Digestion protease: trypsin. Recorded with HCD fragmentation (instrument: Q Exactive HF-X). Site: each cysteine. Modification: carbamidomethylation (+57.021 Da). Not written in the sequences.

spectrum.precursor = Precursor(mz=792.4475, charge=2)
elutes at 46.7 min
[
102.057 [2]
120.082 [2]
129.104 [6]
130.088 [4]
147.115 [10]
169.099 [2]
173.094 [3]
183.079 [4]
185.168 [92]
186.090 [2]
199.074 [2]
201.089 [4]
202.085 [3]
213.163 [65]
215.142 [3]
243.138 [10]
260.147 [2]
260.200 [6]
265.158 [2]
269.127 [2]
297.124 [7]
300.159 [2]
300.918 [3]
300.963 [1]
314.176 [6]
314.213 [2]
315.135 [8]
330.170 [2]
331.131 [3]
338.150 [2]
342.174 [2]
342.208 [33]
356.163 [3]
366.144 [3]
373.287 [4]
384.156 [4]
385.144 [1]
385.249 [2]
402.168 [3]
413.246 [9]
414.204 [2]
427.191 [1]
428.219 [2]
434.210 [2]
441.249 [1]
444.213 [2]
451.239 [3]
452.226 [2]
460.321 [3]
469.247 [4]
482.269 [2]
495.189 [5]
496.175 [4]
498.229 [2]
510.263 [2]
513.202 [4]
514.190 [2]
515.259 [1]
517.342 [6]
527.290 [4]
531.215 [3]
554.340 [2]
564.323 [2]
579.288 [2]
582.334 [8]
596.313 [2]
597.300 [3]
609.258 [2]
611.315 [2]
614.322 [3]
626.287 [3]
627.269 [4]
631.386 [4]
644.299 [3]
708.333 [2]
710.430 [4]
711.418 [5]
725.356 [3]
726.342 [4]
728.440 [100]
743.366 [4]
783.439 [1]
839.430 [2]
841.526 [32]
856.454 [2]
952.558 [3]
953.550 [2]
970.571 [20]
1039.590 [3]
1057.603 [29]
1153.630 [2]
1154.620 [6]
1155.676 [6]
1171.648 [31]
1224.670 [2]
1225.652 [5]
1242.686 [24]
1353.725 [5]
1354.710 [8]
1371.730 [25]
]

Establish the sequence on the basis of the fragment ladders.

The precursor has m/z 792.4475 and charge 2+, which gives a neutral mass of 1582.880 Da.

y ladder as read from the C-terminus, with water plus a proton (19.018) as the base:
y1 147.115: +128.097 = K
y2 260.200: +113.085 = L/I
y3 373.287: +113.087 = L/I
y4 460.321: +87.034 = S
y5 517.342: +57.021 = G
y6 631.386: +114.044 = N
y7 728.440: +97.054 = P
y8 841.526: +113.086 = L/I
y9 970.571: +129.045 = E
y10 1057.603: +87.032 = S
y11 1171.648: +114.045 = N
y12 1242.686: +71.038 = A
y13 1371.730: +129.044 = E
Beyond the last y ion, up to the whole peptide (MH+): 212.16 = a gap, perhaps L/I + V

b-ion series, N-terminus onward, starting at 1.007 (a proton):
b2 213.163: +212.156 = a gap, perhaps L/I + V
b3 342.208: +129.045 = E
b4 413.246: +71.038 = A
b5 527.290: +114.044 = N
b6 614.322: +87.032 = S
b7 743.366: +129.044 = E
b8 856.454: +113.088 = L/I

From these steps alone: <gap 212.156>EANSELPNGSLLK. L is written for L/I.

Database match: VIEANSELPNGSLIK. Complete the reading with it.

212.156: VI, 212.152 by calculation
The whole peptide comes to 1582.857 Da, against 1582.880 measured.

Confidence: firm, 99%
Annotated peaks: immonium E 102.057, y1-H2O+ 129.104, y1-NH3+ 130.088, y1+ 147.115, internal-EA-CO 173.094, internal-EA-H2O 183.079, a2+ 185.168, internal-AN 186.090, internal-EA 201.089, internal-NS 202.085, b2+ 213.163, internal-IE-CO 215.142, internal-IE 243.138, y2+ 260.200, internal-PNG 269.127, internal-EAN-H2O 297.124, internal-IEA 314.176, a3+ 314.213, internal-EAN 315.135, internal-SEL 330.170, internal-NSE 331.131, b3+ 342.208, internal-PNGS 356.163, y3+ 373.287, a4+ 385.249, internal-EANS 402.168, b4+ 413.246, internal-IEAN 428.219, internal-NSEL 444.213, y4+ 460.321, internal-PNGSL 469.247, b5-NH3+ 510.263, y5+ 517.342, b5+ 527.290, internal-PNGSLI 582.334, b6-H2O+ 596.313, b6-NH3+ 597.300, b6+ 614.322, y6+ 631.386, y7-H2O+ 710.430, y7-NH3+ 711.418, b7-H2O+ 725.356, b7-NH3+ 726.342, y7+ 728.440, b7+ 743.366, precursor-H2O++ 783.439, b8-NH3+ 839.430, y8+ 841.526, b8+ 856.454, y9-H2O+ 952.558, y9-NH3+ 953.550, y9+ 970.571, y10-H2O+ 1039.590, y10+ 1057.603, y11-H2O+ 1153.630, y11-NH3+ 1154.620, y11+ 1171.648, y12-H2O+ 1224.670, y12-NH3+ 1225.652, y12+ 1242.686, y13-H2O+ 1353.725, y13-NH3+ 1354.710, y13+ 1371.730